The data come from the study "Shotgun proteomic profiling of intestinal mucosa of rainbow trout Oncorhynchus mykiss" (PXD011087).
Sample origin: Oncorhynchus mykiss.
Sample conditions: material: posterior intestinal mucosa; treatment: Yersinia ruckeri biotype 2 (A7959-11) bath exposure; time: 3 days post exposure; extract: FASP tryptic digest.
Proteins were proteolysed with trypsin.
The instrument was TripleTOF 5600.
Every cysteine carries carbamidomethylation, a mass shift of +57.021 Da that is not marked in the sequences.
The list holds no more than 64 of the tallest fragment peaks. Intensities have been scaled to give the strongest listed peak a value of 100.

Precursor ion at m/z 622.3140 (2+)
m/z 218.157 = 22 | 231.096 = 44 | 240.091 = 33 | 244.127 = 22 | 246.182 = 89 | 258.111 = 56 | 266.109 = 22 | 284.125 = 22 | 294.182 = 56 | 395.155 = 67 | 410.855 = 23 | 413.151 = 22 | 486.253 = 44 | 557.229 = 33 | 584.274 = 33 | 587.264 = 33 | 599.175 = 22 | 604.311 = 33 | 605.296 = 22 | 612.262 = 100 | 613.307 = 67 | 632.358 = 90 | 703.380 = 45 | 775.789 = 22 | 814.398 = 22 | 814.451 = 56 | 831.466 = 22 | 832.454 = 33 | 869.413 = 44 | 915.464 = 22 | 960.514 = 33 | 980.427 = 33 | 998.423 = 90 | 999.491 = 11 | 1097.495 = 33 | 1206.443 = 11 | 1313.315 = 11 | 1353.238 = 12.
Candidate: [Gln->pyro-Glu]-QATEQAKEEVK (confident, 98%)
PTMs: cyclisation to pyroglutamate on the N-terminus
Theoretical neutral mass: 1242.6092 Da
Error: +3.4 ppm
Precursor neutral mass: 1242.613 Da
Order not fixed by the main ion series: Q1-T3, Q5-A6, K7-E8
Ions assigned:
m/z 218.157 = 22 [n/a] | 231.096 = 44 [TE internal] | 240.091 = 33 [n/a] | 244.127 = 22 [n/a] | 246.182 = 89 [y2] | 258.111 = 56 [EQ internal] | 266.109 = 22 [b3-H2O] | 284.125 = 22 [b3] | 294.182 = 56 [n/a] | 395.155 = 67 [b4-H2O] | 410.855 = 23 [n/a] | 413.151 = 22 [n/a] | 486.253 = 44 [y4-H2O] | 557.229 = 33 [n/a] | 584.274 = 33 [n/a] | 587.264 = 33 [n/a] | 599.175 = 22 [n/a] | 604.311 = 33 [n/a] | 605.296 = 22 [n/a] | 612.262 = 100 [b6] | 613.307 = 67 [prec-H2O^2] | 632.358 = 90 [y5] | 703.380 = 45 [n/a] | 775.789 = 22 [n/a] | 814.398 = 22 [n/a] | 814.451 = 56 [n/a] | 831.466 = 22 [y7] | 832.454 = 33 [n/a] | 869.413 = 44 [b8] | 915.464 = 22 [n/a] | 960.514 = 33 [y8] | 980.427 = 33 [b9-H2O] | 998.423 = 90 [b9] | 999.491 = 11 [n/a] | 1097.495 = 33 [b10] | 1206.443 = 11 [n/a] | 1313.315 = 11 [n/a] | 1353.238 = 12 [n/a].